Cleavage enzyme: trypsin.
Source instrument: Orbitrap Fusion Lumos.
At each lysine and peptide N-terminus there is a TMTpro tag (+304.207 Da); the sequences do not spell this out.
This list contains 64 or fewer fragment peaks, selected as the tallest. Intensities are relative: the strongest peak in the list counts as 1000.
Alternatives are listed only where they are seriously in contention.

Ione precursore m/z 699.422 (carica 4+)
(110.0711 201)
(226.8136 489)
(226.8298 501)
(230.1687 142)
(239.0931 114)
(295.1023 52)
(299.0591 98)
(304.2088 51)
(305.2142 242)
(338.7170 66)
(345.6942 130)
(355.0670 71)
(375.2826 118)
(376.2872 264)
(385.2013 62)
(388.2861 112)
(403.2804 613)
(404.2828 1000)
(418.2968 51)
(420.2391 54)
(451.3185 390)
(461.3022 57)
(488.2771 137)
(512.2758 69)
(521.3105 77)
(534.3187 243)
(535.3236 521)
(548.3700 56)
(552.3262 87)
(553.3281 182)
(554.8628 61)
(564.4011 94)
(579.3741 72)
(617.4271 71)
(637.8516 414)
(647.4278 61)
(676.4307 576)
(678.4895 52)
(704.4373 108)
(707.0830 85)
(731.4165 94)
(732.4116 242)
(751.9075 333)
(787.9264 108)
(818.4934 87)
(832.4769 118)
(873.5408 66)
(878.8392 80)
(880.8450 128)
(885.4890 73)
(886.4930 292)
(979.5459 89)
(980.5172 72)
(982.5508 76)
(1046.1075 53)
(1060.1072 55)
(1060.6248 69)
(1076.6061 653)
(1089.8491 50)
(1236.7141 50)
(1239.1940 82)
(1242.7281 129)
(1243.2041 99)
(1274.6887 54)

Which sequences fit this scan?
RNDALTLADIDALKPQK [almost certain, 99%]

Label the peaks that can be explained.
y3 (676.4307), b9^2+ (637.8516), y1 (451.3185), b11^2+ (751.9075), cleaved tag (305.2142), b6^2+ (488.2771), b3^2+ (345.6942), y7^2+ (704.4373), y9^2+ (818.4934), b14^3+ (707.0830), y2 (579.3741), ALK internal (617.4271), y3^2+ (338.7170), y4^2+ (554.8628), b14^2+ (1060.1072), b9 (1274.6887)

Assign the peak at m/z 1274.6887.
You are looking at b9 at m/z 1274.6887, which corresponds to the first 9 residues (RNDALTLAD), charge 1+.

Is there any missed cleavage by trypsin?
The number of missed sites is 1: after R1.

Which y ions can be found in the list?
y1, y2, y3, y4, y7 and y9.

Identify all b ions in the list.
b3, b6, b9, b11 and b14.